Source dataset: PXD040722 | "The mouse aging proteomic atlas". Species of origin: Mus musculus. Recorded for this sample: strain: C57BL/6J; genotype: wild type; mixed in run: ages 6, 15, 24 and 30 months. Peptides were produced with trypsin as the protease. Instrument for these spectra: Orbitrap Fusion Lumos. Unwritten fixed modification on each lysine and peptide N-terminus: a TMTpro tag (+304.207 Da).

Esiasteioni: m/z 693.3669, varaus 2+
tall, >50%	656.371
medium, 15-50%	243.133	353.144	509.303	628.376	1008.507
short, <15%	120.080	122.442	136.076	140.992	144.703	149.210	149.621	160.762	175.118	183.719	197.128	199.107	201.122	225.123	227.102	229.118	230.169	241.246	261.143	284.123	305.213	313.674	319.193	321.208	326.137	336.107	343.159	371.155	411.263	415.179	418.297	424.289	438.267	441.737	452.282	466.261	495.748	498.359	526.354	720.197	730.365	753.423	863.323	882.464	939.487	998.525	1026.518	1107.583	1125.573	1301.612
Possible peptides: {"FGFPEGSVEL": "99%"}
Modified residues: only the fixed ones; Chemical formula: C59[13C]7H97N11[15N]2O19; Theoretical neutral mass: 1384.7199 Da; Error: -0.5 ppm; Protein match: Small ribosomal subunit protein uS3 (Rps3, P62908); Location: 77-86; Species: Mus musculus; Neutral mass: 1384.719 Da; Specificity: one end was not made by the enzyme
Fragment annotation: 261.143 [y2]; 730.365 [y7]; 452.282 [b1]; 509.303 [b2]; 656.371 [b3]; 753.423 [b4]; 882.464 [b5]; 939.487 [b6]; 1026.518 [b7]; 243.133 [y2-H2O]; 1008.507 [b7-H2O]; 1107.583 [b8-H2O]; 424.289 [a1]; 628.376 [a3]; 998.525 [a7]; 199.107 [int PE-CO]; 201.122 [int VE-CO]; 227.102 [int PE]; 229.118 [int VE]; 284.123 [int PEG]; 371.155 [int PEGS]; 120.080 [imm F]; 305.213 [whole tag]